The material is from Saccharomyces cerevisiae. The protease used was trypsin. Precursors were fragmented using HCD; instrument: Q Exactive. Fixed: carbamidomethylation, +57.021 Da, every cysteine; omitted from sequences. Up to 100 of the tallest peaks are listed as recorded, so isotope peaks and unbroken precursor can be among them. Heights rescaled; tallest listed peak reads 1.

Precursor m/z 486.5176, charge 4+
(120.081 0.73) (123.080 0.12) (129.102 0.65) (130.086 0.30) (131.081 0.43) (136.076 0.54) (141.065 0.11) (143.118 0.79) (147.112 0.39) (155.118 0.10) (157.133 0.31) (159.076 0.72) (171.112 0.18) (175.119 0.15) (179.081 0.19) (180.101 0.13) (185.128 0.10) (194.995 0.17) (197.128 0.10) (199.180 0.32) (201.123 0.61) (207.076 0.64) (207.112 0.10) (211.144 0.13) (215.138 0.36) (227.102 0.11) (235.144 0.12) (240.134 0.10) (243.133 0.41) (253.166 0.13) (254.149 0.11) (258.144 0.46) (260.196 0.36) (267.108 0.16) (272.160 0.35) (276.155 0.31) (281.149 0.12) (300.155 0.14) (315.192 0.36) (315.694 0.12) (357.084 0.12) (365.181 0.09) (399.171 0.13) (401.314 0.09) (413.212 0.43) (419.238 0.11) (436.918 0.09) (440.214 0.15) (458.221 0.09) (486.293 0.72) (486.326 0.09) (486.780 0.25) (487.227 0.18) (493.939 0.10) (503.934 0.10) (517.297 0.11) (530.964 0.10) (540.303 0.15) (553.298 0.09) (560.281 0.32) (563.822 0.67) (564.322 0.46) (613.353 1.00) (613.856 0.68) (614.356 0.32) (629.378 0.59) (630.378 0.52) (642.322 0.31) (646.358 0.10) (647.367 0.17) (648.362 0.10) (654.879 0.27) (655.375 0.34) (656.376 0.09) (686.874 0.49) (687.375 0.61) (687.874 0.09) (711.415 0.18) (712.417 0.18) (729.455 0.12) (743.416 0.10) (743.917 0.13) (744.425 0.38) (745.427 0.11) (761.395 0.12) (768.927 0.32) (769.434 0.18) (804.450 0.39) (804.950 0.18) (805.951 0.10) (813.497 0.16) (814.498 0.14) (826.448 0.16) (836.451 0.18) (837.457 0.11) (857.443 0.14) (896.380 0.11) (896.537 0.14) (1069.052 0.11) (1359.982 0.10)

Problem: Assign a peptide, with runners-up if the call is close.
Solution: TGLADLM[+15.9949]VLRPSIFHEK, probability 99%

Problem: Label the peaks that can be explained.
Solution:
m/z 613.35: y10^2
m/z 120.08: immonium F
m/z 159.08: b2
m/z 613.86: y10^2+i
m/z 563.82: y9^2
m/z 129.10: y1-H2O
m/z 687.38: y11^2+i
m/z 686.87: y11^2
m/z 564.32: y9^2+i
m/z 258.14: y2-H2O
m/z 131.08: a2
m/z 413.21: y3
m/z 147.11: y1
m/z 804.45: y14-CH4SO^2
m/z 272.16: b3
m/z 560.28: y4
m/z 614.36: y10^2+2i
m/z 276.16: y2
m/z 130.09: y1-NH3
m/z 804.95: y14-CH4SO^2+i
m/z 836.45: y14^2
m/z 711.42: y12-CH4SO^2
m/z 440.21: b5-H2O
m/z 300.16: internal LAD
m/z 857.44: y7
m/z 743.92: y12^2+i
m/z 141.07: b2-H2O
m/z 254.15: b3-H2O
m/z 207.11: y3^2
m/z 743.42: y12^2
m/z 458.22: b5
m/z 553.30: b6-H2O
m/z 687.87: y11^2+2i

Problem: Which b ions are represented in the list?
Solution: b2, b3 and b5.

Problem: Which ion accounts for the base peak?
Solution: What appears at m/z 613.353 is y10^2, namely the last 10 residues (VLRPSIFHEK), charge 2+.